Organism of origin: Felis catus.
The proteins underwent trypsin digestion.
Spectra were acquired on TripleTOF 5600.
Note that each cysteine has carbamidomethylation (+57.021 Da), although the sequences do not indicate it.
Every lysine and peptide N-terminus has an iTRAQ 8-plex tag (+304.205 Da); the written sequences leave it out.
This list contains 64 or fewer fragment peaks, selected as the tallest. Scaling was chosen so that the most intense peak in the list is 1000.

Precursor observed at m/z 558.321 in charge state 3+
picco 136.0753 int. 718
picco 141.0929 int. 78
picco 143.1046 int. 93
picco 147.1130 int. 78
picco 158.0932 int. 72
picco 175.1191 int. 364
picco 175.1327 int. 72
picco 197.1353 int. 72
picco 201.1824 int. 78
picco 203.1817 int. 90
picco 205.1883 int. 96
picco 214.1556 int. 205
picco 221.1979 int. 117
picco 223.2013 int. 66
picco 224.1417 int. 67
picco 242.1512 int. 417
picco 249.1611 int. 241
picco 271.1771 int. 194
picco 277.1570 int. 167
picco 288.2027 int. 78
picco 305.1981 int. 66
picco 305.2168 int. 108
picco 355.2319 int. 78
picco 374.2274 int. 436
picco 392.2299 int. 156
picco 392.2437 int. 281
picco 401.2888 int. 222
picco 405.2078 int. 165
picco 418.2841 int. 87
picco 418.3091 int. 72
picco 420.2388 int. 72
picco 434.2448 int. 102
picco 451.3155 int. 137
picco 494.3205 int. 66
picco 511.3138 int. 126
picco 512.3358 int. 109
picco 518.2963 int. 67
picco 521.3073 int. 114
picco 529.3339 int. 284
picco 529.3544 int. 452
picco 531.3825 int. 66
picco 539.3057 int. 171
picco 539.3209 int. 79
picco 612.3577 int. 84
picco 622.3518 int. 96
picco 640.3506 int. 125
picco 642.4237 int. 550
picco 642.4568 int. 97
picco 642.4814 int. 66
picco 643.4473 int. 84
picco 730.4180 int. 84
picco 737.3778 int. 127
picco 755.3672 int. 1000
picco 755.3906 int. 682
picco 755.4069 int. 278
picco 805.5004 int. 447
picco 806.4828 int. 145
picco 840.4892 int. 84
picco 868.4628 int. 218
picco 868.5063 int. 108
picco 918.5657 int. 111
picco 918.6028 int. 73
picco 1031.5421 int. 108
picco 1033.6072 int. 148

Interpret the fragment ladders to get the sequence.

The precursor has m/z 558.321 and charge 3+, which gives a neutral mass of 1671.941 Da.

Starting from water plus a proton (19.018), the y series reads from the C-terminus:
y1 175.1191: +156.1013 = R
y2 288.2027: +113.0836 = L/I
y3 401.2888: +113.0861 = L/I
y4 529.3544: +128.0656 = Q
y5 642.4237: +113.0693 = L/I
y6 805.5004: +163.0767 = Y
y7 918.5657: +113.0653 = L/I
y8 1033.6072: +115.0415 = D
Remaining mass between the last y ion and MH+: 639.34 = a gap (residues unknown)

We read the b series from the N-terminus, starting from a proton (1.007):
b1 392.2437: +391.2364 = S with the terminal +304.21
b2 539.3057: +147.0620 = F
b3 640.3506: +101.0449 = T
b4 755.3906: +115.0400 = D
b5 868.4628: +113.0722 = L/I
b6 1031.5421: +163.0793 = Y

We match the spectrum to SFTDLYIQIIR, calculated mass 1671.950 Da. These steps cannot tell L from I.

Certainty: 99%
Ions assigned: 136.0753: Imm-Y; 158.0932: y1-NH3; 175.1191: y1; 214.1556: internal IQ-CO; 242.1512: internal IQ; 249.1611: internal LY-CO; 271.1771: y2-NH3; 277.1570: internal LY; 288.2027: y2; 355.2319: internal IQI; 392.2437: b1; 401.2888: y3; 511.3138: a2; 518.2963: internal LYIQ; 521.3073: b2-H2O; 529.3544: y4; 539.3057: b2; 612.3577: a3; 622.3518: b3-H2O; 640.3506: b3; 642.4237: y5; 737.3778: b4-H2O; 755.3906: b4; 805.5004: y6; 868.4628: b5; 918.5657: y7; 1031.5421: b6; 1033.6072: y8